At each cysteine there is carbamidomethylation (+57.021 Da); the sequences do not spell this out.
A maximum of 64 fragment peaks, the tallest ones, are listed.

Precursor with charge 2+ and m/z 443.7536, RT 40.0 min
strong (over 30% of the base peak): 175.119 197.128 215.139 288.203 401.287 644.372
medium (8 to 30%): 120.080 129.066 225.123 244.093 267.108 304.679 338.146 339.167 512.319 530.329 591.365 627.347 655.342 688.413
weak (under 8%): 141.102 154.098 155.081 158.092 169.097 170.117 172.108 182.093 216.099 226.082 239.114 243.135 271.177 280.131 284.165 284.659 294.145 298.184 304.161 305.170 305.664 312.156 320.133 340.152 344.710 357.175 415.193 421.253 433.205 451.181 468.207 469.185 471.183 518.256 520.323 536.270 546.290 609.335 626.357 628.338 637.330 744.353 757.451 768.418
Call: EINEIIR
Estimated confidence: confident
Could also be: none found
Modified residues: none
Matched intensity: 57%
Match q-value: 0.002
Source protein: Vinculin (VCL, P18206)
Species: Homo sapiens
Observed mass: 885.493 Da
Peptide ends: one end was not made by the enzyme
Residues the ladder does not order: none
Fragment annotation: {"y1-NH3+": 158.092, "y1+": 175.119, "a2+": 215.139, "int NE-CO": 216.099, "b2-H2O+": 225.123, "int NE-H2O": 226.082, "b2+": 243.135, "int NE": 244.093, "y2-NH3+": 271.177, "y2+": 288.203, "b3-H2O+": 339.167, "b3-NH3+": 340.152, "b3+": 357.175, "y3+": 401.287, "b4-H2O+": 468.207, "y4-H2O+": 512.319, "y4+": 530.329, "y5-H2O+": 626.357, "y5-NH3+": 627.347, "y5+": 644.372, "y6+": 757.451}

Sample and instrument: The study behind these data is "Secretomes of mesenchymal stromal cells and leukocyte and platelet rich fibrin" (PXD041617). This sample is of Homo sapiens origin. Sample conditions: material: L-PRF conditioned medium; extract: conditioned medium, 3 kDa ultrafiltration. The protein sample was treated with trypsin for digestion. Setup: LTQ Orbitrap Elite, HCD.